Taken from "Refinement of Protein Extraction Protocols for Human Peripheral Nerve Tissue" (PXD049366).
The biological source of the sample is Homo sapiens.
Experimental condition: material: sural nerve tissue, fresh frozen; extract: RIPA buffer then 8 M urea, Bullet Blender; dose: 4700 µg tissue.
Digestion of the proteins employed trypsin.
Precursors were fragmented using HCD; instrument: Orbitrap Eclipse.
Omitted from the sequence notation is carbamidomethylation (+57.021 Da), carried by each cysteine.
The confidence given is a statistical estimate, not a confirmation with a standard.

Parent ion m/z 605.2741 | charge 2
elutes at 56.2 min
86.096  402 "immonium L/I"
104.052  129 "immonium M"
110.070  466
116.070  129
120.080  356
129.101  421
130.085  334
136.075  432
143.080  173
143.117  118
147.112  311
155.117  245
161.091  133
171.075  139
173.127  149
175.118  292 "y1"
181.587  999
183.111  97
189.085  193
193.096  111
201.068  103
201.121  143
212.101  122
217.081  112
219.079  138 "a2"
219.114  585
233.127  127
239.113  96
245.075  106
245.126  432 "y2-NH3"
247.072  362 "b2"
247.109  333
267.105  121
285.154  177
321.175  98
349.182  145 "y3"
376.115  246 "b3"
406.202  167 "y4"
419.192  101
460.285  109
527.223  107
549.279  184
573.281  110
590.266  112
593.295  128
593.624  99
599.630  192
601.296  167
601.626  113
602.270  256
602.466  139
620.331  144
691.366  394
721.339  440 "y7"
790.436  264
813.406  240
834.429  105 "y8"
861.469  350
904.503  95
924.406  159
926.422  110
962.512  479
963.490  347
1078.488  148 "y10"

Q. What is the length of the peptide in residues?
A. It has 11 residues.

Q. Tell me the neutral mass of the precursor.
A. Taking the proton mass 1.00728 off the m/z and then multiplying by 2 gives 1208.534 Da.

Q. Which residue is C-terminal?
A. Arginine, R.

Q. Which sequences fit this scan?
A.
1) MDEIDSIGSSR (high, 99%)

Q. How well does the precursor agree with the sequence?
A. The calculated value is m/z 605.2744, and the resulting error is -0.6 ppm.

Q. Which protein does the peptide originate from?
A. 26S proteasome regulatory subunit 8 (PSMC5, P62195), residues 248 to 258.

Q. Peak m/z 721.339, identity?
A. m/z: 721.339 | Ion: y7 | Description: the last 7 residues (DSIGSSR), charge 1+